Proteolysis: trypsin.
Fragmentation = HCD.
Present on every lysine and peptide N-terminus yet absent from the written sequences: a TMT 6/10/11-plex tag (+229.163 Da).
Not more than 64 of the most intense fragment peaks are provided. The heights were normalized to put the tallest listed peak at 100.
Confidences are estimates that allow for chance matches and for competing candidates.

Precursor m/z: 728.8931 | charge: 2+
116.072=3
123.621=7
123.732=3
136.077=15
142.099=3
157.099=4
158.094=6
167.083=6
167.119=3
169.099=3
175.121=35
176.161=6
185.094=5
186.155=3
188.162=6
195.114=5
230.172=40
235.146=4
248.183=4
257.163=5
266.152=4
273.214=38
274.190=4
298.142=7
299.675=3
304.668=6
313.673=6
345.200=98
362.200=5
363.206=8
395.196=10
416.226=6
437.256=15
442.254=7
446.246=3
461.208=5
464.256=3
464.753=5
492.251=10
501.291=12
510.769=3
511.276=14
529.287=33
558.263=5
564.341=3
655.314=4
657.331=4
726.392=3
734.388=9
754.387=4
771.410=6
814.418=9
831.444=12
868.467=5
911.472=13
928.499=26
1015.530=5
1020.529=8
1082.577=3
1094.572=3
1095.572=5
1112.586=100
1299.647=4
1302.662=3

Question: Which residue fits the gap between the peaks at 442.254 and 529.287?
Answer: Subtraction gives 87.033, which matches the residue mass of serine (S) (87.032).

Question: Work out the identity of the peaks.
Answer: y1 +R at 175.121; y2 +V at 274.190; y3 +Y at 437.256; y6 +PAE at 734.388; y7 +P at 831.444; y7 2+ at 416.226; y8 +P at 928.499; y8 2+ at 464.753; y9 +S at 1015.530; y10 +P at 1112.586; b1 +D at 345.200; b2 +P at 442.254; b3 +S at 529.287; b8 at 1020.529; y1-NH3 at 158.094; y2-NH3 at 257.163; y7-NH3 at 814.418; y8-NH3 at 911.472; y10-H2O at 1094.572; b3-H2O at 511.276; a3 at 501.291; internal-PS-CO at 157.099; internal-PS-H2O at 167.083; internal-PP-CO at 167.119; internal-PA at 169.099; internal-PS at 185.094; internal-PP at 195.114; internal-PPA at 266.152; internal-PAE at 298.142; internal-PPPA at 363.206; internal-PPAE at 395.196; internal-PAEY at 461.208; internal-PPPAE at 492.251; internal-PPAEY at 558.263; internal-PPPAEY at 655.314; internal-PPAEYV at 657.331; immonium Y at 136.077; tag ion at 230.172

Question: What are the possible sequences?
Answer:
#1 DPSPPPAEYVR	0.99

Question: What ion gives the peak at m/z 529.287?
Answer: Ion: b3. m/z: 529.287. Corresponds to the first 3 residues (DPS), charge 1+.

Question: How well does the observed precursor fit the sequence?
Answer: The expected m/z is 728.8853, making the error +10.7 ppm.

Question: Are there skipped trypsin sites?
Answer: Zero.